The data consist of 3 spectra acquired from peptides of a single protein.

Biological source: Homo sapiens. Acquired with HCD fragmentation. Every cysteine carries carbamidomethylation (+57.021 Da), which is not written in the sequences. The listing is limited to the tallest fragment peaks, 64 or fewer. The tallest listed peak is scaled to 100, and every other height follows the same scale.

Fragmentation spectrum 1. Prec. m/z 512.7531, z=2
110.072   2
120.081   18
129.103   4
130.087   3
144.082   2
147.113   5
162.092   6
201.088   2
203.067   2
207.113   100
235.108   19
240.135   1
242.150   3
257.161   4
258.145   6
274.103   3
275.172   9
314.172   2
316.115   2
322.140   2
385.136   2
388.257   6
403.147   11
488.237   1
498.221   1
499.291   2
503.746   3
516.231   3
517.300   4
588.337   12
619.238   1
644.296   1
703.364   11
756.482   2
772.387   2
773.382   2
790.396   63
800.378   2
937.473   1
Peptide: SFSDAEIQK
Confidence: confident
Assignments: 207.113 [a2+]; 790.396 [y7+]; 235.108 [b2+]; 120.081 [Imm-F]; 588.337 [y5+]; 703.364 [y6+]; 403.147 [internal SDAE]; 275.172 [y2+]; 258.145 [y2-NH3+]; 388.257 [y3+]; 147.113 [y1+]; 257.161 [y2-H2O+]; 517.300 [y4+]; 129.103 [y1-H2O+]; 242.150 [internal IQ]; 274.103 [internal SDA]; 503.746 [precursor-H2O++]; 130.087 [y1-NH3+]; 322.140 [b3+]; 316.115 [internal DAE]; 203.067 [internal SD]; 772.387 [y7-H2O+]; 201.088 [internal AE]; 499.291 [y4-H2O+]; 314.172 [internal AEI]; 937.473 [y8+]; 619.238 [b6-H2O+]

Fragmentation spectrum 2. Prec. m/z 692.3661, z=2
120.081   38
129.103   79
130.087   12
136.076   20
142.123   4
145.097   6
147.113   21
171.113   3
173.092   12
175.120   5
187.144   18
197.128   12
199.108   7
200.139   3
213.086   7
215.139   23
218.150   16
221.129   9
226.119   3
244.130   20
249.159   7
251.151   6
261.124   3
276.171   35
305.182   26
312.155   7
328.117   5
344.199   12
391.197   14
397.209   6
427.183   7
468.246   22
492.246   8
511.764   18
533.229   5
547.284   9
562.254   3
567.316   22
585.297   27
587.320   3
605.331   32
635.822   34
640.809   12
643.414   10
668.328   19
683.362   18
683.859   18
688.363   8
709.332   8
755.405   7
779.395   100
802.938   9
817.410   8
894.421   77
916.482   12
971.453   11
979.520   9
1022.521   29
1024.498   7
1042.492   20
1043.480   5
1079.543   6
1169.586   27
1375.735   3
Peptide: LTFKDPDVYSAK
Confidence: confident
Assignments: 779.395 [y7+]; 129.103 [y1-H2O+]; 894.421 [y8+]; 120.081 [Imm-F]; 276.171 [internal FK]; 635.822 [y11++]; 605.331 [b5+]; 1022.521 [y9+]; 1169.586 [y10+]; 585.297 [y10++]; 305.182 [y3+]; 215.139 [b2+]; 567.316 [y5+]; 468.246 [y4+]; 147.113 [y1+]; 244.130 [internal KD]; 136.076 [Imm-Y]; 683.859 [precursor-H2O++ M+1]; 511.764 [y9++]; 683.362 [precursor-H2O++]; 187.144 [a2+]; 218.150 [y2+]; 391.197 [internal FKD]; 197.128 [b2-H2O+]; 916.482 [b8+]; 344.199 [b3-H2O+]; 130.087 [y1-NH3+]; 817.410 [b7+]; 492.246 [internal TFKD]; 213.086 [internal DP]; 312.155 [internal PDV]; 427.183 [internal DPDV]; 1079.543 [b9+]; 328.117 [internal DPD]; 587.320 [b5-H2O+]; 562.254 [internal PDVYS]; 200.139 [y2-H2O+]

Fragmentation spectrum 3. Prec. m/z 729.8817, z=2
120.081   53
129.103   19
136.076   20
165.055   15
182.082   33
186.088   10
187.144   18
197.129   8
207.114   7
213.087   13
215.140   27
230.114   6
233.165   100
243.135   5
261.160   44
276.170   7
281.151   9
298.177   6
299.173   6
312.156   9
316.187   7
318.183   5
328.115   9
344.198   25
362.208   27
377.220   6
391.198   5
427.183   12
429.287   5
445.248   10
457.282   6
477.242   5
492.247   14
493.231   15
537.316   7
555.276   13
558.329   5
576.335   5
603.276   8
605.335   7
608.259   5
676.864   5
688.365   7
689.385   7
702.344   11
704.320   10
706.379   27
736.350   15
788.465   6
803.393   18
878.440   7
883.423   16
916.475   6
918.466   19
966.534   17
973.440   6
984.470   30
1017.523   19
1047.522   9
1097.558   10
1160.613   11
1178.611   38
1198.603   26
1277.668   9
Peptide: FITLTFKDPDVY
Confidence: confident
Assignments: 233.165 [a2+]; 120.081 [Imm-F]; 261.160 [b2+]; 1178.611 [b10+]; 182.082 [y1+]; 984.470 [y8+]; 215.140 [internal IT]; 362.208 [b3+]; 1198.603 [y10+]; 344.198 [b3-H2O+]; 136.076 [Imm-Y]; 187.144 [internal IT-CO]; 966.534 [b8+]; 883.423 [y7+]; 493.231 [y4+]; 736.350 [y6+]; 492.247 [internal TFKD]; 213.087 [internal DP]; 427.183 [internal DPDV]; 1097.558 [y9+]; 328.115 [internal DPD]; 281.151 [y2+]; 312.156 [internal PDV]; 197.129 [internal IT-H2O]; 276.170 [internal FK]; 316.187 [internal TLT]; 377.220 [internal TFK]; 298.177 [internal TLT-H2O]; 457.282 [b4-H2O+]; 608.259 [y5+]; 558.329 [b5-H2O+]; 576.335 [b5+]; 391.198 [internal FKD]

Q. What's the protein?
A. Carbohydrate sulfotransferase 10 (CHST10, O43529).

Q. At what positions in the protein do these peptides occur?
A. FITLTFKDPDVY (24-35), LTFKDPDVYSAK (27-38), SFSDAEIQK (169-177).

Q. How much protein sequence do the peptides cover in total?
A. The protein has 356 residues and they cover 24 of them (7%).